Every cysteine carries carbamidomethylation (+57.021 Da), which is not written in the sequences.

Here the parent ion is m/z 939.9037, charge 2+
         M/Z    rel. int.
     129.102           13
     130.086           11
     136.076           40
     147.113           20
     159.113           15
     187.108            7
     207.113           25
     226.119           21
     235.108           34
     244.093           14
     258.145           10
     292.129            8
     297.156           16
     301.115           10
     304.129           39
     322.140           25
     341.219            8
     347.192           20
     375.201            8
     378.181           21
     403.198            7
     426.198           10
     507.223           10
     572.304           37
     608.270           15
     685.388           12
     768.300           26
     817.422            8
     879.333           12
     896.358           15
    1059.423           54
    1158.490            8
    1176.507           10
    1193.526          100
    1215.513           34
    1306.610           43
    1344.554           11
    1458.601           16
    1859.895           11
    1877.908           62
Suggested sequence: YASVNEGVYQCTECAK
ID confidence: 0.99
Mods: only the fixed ones
Chemical formula: C78H119N21O29S2
Calculated monoisotopic mass: 1877.7924 Da
Precursor mass error: +0.2 ppm
Matched intensity: 58%
Cleavages seen: 13 of 15
Ions assigned:
y1-H2O 129.102
y1-NH3 130.086
immonium Y 136.076
y1 147.113
int(SV-CO) 159.113
int(SV) 187.108
a2 207.113
b2 235.108
int(NE) 244.093
int(ASV) 258.145
int(YQ) 292.129
int(NEG) 301.115
b3-H2O 304.129
b3 322.140
y3 378.181
b4-H2O 403.198
y4 507.223
y5 608.270
y6 768.300
y7-NH3 879.333
y7 896.358
y8 1059.423
y9 1158.490
y10 1215.513
y11 1344.554
y12 1458.601

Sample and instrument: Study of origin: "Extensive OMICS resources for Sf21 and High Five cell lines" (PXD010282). The study's record names Spodoptera frugiperda and Trichoplusia ni. Sample details: strain: Sf21; material: cells; extract: tryptic peptides, high pH reversed-phase prefractionated; method: MaxQuant Andromeda peak list, HCD FTMS. The digesting enzyme was trypsin. Fragments with a clear isotope pattern were recalculated as singly charged ions.